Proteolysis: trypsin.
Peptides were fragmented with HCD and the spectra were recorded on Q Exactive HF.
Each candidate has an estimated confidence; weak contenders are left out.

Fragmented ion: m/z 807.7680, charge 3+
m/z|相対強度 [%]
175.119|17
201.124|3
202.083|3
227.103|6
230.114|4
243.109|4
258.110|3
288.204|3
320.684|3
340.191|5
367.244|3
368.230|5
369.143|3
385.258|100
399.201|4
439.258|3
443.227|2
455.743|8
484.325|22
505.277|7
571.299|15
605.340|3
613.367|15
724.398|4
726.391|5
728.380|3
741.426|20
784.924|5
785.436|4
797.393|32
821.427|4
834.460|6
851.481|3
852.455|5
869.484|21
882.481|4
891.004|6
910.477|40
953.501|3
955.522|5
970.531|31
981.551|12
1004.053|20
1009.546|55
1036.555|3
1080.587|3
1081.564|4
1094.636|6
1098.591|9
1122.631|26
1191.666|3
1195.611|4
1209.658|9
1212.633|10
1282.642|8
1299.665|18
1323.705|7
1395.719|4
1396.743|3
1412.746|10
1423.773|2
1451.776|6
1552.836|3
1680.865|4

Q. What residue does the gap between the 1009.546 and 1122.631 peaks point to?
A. It works out to 113.085, which fits leucine or isoleucine (L/I) (residue mass 113.084).

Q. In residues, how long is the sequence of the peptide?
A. Residue count: 20.

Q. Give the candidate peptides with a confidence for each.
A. RLDWPELVLSNQTQQEVPLR
P(correct): 99%
Lower-ranked matches: -

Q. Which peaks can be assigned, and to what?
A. y1+ = 175.119, internal LS = 201.124, internal SN = 202.083, internal PE = 227.103, internal QT = 230.114, internal NQ = 243.109, internal QE = 258.110, y2+ = 288.204, y3-H2O+ = 367.244, y3-NH3+ = 368.230, y3+ = 385.258, b6++ = 399.201, internal PELV = 439.258, internal LSNQ = 443.227, b7++ = 455.743, y4+ = 484.325, b8++ = 505.277, b4+ = 571.299, b10++ = 605.340, y5+ = 613.367, y6-NH3+ = 724.398, b12++ = 726.391, y6+ = 741.426, b6+ = 797.393, y7-H2O+ = 851.481, y7-NH3+ = 852.455, y7+ = 869.484, a7+ = 882.481, b7+ = 910.477, y8-NH3+ = 953.501, y8+ = 970.531, a8+ = 981.551, b8+ = 1009.546, y9-H2O+ = 1080.587, y9-NH3+ = 1081.564, a9+ = 1094.636, y9+ = 1098.591, b9+ = 1122.631, y10-NH3+ = 1195.611, b10+ = 1209.658, y10+ = 1212.633, y11-NH3+ = 1282.642, y11+ = 1299.665, b11+ = 1323.705, y12-NH3+ = 1395.719, y12+ = 1412.746, a12+ = 1423.773, b12+ = 1451.776, b14+ = 1680.865

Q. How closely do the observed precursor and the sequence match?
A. Calculated m/z: 807.7677; error: +0.4 ppm.